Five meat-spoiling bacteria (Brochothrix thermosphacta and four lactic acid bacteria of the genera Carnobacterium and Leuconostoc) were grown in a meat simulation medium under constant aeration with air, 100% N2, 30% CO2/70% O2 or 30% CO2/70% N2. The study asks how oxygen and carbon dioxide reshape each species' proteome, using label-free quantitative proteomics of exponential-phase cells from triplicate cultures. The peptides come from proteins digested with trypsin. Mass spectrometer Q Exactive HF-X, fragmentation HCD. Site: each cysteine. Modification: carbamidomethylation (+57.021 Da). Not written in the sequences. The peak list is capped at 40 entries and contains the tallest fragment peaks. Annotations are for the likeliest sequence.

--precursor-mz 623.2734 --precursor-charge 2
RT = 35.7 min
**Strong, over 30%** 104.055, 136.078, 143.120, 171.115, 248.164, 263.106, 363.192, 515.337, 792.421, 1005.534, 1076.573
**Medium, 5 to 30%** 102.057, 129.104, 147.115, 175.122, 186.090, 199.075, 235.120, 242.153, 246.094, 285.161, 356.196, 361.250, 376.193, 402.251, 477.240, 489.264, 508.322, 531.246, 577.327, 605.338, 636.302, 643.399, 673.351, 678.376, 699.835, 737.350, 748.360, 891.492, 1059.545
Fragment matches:
- 102.057: a1
- 104.055: immonium M
- 136.078: immonium Y
- 175.122: y1
- 199.075: b2-H2O
- 489.264: y4
- 636.302: y5
- 737.350: y6
Assignment: ESEYTM[+15.9949]GAWR
Probability correct: 0.90
PTMs: oxidation on M6
Mass error: +15.3 ppm
From protein: GNAT family N-acetyltransferase (BTBSAS_10190, A0A1D2K000)
Position in protein: 71-80
Precursor neutral mass: 1244.532 Da
Residues the ladder does not order: E1-Y4, G7-W9